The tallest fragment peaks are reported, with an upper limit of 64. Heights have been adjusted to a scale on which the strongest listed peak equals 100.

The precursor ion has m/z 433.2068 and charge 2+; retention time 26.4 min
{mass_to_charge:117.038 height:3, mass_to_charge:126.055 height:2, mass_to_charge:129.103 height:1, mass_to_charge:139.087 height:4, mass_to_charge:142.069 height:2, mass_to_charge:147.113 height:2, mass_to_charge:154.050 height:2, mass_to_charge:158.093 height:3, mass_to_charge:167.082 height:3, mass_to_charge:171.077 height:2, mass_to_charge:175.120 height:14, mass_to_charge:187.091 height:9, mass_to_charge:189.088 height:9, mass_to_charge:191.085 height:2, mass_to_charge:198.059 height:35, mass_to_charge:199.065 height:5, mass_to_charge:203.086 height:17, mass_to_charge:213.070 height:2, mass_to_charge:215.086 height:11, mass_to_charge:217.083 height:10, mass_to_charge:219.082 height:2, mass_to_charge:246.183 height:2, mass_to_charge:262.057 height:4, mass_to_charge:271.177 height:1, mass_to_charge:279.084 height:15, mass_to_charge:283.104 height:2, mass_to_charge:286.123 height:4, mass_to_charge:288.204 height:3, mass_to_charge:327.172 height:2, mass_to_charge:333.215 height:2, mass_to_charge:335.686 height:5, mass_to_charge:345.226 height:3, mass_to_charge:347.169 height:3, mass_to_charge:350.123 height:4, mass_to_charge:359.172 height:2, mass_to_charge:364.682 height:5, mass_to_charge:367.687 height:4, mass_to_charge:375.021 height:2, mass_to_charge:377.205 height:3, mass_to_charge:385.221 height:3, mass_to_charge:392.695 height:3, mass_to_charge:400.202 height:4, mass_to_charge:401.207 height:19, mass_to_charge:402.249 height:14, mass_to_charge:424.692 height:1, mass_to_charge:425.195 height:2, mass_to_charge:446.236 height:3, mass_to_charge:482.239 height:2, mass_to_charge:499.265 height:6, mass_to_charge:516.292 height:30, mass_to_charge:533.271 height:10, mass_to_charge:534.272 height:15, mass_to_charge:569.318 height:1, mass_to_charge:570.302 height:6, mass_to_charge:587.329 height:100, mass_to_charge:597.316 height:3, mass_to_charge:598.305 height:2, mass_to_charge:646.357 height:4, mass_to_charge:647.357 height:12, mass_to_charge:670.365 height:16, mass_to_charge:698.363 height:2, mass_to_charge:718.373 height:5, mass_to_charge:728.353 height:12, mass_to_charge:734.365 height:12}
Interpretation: MM(ox)ANGGIR
Confidence in the match: fairly high
Modified residues: oxidation on M2
Formula: C33H60N12O11S2
Calculated mass: 864.3946 Da
Mass error: +5.1 ppm
Intensity explained: 57%
Order taken from the database: none
Fragment annotation: 158.093 (y1-NH3), 175.120 (y1), 191.085 (int M(ox)A-CO), 215.086 (b2-CH4SO), 219.082 (int M(ox)A), 271.177 (y2-NH3), 279.084 (b2), 286.123 (b3-CH4SO), 288.204 (y2), 335.686 (y7-CH4SO++), 345.226 (y3), 350.123 (b3), 359.172 (y7-NH3++), 367.687 (y7++), 385.221 (y4-NH3), 401.207 (p-CH4SO++), 402.249 (y4), 424.692 (p-NH3++), 499.265 (y5-NH3), 516.292 (y5), 570.302 (y6-NH3), 587.329 (y6), 670.365 (y7-CH4SO), 734.365 (y7)
Likely also present: SEISVGDR, charge 2, m/z 431.72; its peaks: 217.083 (b2), 347.169 (y3), 446.236 (y4), 533.271 (y5), 646.357 (y6)

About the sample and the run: Sample: Homo sapiens. Digestion: trypsin. Peptides were fragmented with HCD.